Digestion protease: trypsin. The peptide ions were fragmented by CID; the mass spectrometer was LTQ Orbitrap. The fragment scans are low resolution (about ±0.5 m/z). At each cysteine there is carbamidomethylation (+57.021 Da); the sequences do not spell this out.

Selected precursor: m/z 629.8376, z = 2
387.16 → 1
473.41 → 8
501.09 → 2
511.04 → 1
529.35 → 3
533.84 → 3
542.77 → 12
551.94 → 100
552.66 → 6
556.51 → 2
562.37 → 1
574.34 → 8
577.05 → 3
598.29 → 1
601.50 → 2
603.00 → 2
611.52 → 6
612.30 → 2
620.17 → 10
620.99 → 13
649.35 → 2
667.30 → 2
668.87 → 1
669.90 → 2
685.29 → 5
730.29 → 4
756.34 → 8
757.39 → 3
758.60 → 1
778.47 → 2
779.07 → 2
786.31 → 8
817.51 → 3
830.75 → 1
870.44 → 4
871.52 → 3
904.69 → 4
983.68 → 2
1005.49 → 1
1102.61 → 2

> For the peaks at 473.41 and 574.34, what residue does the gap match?
That is a gap of 100.93, so it matches threonine (T) (residue mass 101.05).

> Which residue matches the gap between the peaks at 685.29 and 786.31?
Subtraction gives 101.02, which matches the residue mass of threonine (T) (101.05).

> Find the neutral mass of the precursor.
By the relation M = (m/z − 1.00728) × 2, M is 1257.661 Da.

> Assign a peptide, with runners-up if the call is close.
GVPTSSGVTPGTAK, firm

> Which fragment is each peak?
y12²⁺ = 551.94, precursor-H2O²⁺ = 620.99, y12-H2O²⁺ = 542.77, b9 = 786.31, y5 = 473.41, y6 = 574.34, b8 = 685.29, y8 = 730.29, y10 = 904.69, y9 = 817.51, b6 = 529.35

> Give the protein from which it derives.
Glutamate-1-semialdehyde 2,1-aminomutase (hemL, A0A1F2PN64, Acetobacterium wieringae), residues 163 to 176.

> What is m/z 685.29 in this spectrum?
Peak at m/z 685.29, assigned b8: the first 8 residues (GVPTSSGV), charge 1+.